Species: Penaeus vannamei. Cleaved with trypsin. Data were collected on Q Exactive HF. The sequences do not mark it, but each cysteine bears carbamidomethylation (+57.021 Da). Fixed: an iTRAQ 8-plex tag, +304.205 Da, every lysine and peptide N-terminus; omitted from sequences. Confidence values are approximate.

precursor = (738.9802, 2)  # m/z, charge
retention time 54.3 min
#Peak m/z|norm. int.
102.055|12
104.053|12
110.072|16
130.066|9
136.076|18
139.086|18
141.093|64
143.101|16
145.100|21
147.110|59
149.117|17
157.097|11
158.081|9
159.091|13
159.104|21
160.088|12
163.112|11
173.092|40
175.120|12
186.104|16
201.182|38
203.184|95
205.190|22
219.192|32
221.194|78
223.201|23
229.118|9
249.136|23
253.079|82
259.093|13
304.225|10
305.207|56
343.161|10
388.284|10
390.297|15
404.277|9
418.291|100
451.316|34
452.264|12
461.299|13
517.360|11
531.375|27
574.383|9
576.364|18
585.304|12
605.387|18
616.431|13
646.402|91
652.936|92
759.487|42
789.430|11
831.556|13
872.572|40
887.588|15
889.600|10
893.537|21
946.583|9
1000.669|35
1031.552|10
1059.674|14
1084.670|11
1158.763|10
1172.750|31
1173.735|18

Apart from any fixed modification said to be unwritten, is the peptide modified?
The answer is no.

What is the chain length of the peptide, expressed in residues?
Residues: 8.

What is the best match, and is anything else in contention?
LLDILKPG [0.99]

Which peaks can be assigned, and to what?
173.09 y2+; 605.39 y3+; 831.56 y5+; 946.58 y6+; 1059.67 y7+; 418.29 b1+; 531.38 b2+; 646.40 b3+; 759.49 b4+; 872.57 b5+; 652.94 b6++; 390.30 a1+

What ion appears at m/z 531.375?
The signal at m/z 531.375 is annotated b2+: the first 2 residues (LL), charge 1+.

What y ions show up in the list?
y2, y3, y5, y6 and y7.